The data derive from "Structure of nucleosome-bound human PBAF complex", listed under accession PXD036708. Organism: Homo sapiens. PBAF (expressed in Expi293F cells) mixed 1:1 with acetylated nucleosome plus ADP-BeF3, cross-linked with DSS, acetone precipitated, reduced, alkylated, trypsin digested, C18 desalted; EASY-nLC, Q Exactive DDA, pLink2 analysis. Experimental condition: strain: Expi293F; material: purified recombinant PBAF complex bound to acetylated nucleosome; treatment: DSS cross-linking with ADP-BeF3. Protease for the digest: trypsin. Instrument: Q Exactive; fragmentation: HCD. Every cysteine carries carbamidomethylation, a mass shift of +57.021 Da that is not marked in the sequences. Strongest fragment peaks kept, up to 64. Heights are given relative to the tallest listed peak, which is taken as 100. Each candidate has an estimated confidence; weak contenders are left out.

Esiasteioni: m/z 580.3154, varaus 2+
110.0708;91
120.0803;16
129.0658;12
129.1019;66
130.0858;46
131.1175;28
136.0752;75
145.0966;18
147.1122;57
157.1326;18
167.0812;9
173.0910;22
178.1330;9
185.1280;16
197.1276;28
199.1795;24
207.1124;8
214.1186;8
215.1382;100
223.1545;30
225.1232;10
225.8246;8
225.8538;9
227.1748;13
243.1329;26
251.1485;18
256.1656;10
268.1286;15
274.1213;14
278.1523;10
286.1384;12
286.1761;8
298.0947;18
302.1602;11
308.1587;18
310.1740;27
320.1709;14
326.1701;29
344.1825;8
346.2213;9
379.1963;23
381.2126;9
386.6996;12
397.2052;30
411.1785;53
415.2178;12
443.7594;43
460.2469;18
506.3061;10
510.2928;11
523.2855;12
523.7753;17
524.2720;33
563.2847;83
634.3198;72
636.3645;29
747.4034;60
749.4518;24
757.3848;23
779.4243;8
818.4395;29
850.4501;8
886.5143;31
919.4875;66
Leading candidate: LCHILAAAYK (confident, 99%)
Formula: C53H86N14O13S; Theoretical neutral mass: 1158.6220 Da; Precursor error: -4.9 ppm; Intensity explained: 37%; Backbone bonds with an ion: 8 of 9; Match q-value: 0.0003; Source protein: SWI/SNF complex subunit SMARCC2 (SMARCC2, Q8TAQ2); Residues: 90-99; Neutral mass: 1158.616 Da; Peptide ends: one end was not made by the enzyme; Order taken from the database: none
Fragment matches: 110.0708: imm H; 129.1019: y1-H2O; 130.0858: y1-NH3; 136.0752: imm Y; 147.1122: y1; 214.1186: int(AAA); 256.1656: int(LAA); 274.1213: b2; 310.1740: y2; 381.2126: y3; 411.1785: b3; 443.7594: y8++; 523.2855: y5; 523.7753: y9++; 636.3645: y6; 749.4518: y7; 779.4243: b7; 850.4501: b8; 886.5143: y8